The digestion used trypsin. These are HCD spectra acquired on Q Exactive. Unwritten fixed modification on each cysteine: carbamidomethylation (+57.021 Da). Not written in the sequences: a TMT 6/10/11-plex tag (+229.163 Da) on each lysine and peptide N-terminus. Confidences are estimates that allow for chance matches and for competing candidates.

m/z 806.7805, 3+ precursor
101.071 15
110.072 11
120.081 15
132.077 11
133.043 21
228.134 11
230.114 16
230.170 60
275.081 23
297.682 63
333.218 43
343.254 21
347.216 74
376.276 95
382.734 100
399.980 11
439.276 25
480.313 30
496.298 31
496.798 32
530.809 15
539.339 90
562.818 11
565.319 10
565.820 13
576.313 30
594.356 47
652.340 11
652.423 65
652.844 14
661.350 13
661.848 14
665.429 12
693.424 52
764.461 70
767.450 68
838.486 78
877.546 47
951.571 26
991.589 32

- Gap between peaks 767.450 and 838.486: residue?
  The distance between the peaks is 71.036, which fits the residue mass of alanine (A), 71.037.

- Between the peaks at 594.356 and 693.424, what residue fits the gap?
  The separation is 99.068, consistent with valine (V) at residue mass 99.068.

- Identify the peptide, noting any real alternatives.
  IHNVALNCSTQLADLYK - near certain

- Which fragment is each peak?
  101.07: imm(Q)
110.07: imm(H)
133.04: imm(C(cam))
228.13: internal LN
230.11: internal TQ
230.17: whole tag
275.08: internal NC
297.68: b3 2+
343.25: b1
347.22: b4 2+
376.28: y1
382.73: b5 2+
439.28: b6 2+
480.31: b2
496.30: b7 2+
496.80: b7 2+ iso1
539.34: y2
576.31: b8 2+
594.36: b3
652.42: y3
661.35: b10-H2O 2+
661.85: b10-H2O 2+ iso1
665.43: a4
693.42: b4
764.46: b5
767.45: y4
838.49: y5
877.55: b6
951.57: y6
991.59: b7

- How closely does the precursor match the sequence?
  The computed m/z is 806.7787; the error is therefore +2.2 ppm.

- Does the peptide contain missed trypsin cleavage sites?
  It has none.